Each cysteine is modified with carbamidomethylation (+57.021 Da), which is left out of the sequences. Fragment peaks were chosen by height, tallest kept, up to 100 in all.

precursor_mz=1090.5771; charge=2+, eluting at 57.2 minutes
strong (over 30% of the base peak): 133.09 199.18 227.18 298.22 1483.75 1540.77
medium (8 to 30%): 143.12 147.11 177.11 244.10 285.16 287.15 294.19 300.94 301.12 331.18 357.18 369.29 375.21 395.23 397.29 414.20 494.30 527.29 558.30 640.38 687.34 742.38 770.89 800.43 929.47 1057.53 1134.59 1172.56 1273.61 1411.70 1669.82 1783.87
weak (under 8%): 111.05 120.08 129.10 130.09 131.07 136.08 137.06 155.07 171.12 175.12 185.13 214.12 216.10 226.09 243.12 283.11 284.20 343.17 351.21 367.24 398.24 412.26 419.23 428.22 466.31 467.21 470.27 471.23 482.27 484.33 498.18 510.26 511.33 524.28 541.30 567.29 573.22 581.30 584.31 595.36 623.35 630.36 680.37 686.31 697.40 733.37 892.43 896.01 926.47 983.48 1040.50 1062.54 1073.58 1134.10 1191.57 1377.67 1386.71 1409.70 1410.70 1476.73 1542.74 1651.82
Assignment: LIAVNEGPLTDQELEYTFK (99%)
Elemental formula: C99H154N22O33; Calculated mass: 2179.1049 Da; Error: +15.9 ppm; Explained intensity: 70%; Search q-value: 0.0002; Source protein: 3-deoxy-D-arabino-heptulosonate 7-phosphate synthase chorismate mutase-isozyme 3 (aroX, A0A1D2KA86); Taxon: Brochothrix thermosphacta; Measured neutral mass: 2179.140 Da; Stretches of unproven order: P8-L9
Annotation: 298.22 is b3; 227.18 is b2; 1540.77 is y13; 1483.75 is y12; 199.18 is a2; 1273.61 is y10; 395.23 is y3; 558.30 is y4; 1172.56 is y9; 1783.87 is y15; 369.29 is a4; 294.19 is y2; 687.34 is y5; 244.10 is int. NE; 1669.82 is y14; 397.29 is b4; 285.16 is int. AVN; 414.20 is int. AVNE; 1057.53 is y8; 742.38 is y12^2; 800.43 is y6; 640.38 is b6; 301.12 is int. NEG; 143.12 is int. AV-28; 494.30 is b5-17; 929.47 is y7; 147.11 is y1; 770.89 is y13^2; 214.12 is int. VN; 171.12 is int. AV; 623.35 is b6-17; 284.20 is int. IAV; 343.17 is int. VNE; 680.37 is b7-17; 511.33 is b5; 892.43 is y15^2; 398.24 is int. IAVN; 226.09 is int. NE-18; 1651.82 is y14-18; 129.10 is y1-18; 697.40 is b7; 216.10 is int. NE-28; 283.11 is int. NEG-18; 136.08 is imm(Y); 120.08 is imm(F); 130.09 is y1-17; 185.13 is int. IA; 733.37 is y12-18^2

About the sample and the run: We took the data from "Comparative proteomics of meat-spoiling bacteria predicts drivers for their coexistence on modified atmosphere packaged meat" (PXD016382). Experimental condition: material: bacterial cells; medium: meat simulation medium; time: exponential growth phase. Cleavage enzyme: trypsin. The spectra come from Q Exactive HF-X, and fragmentation was by HCD.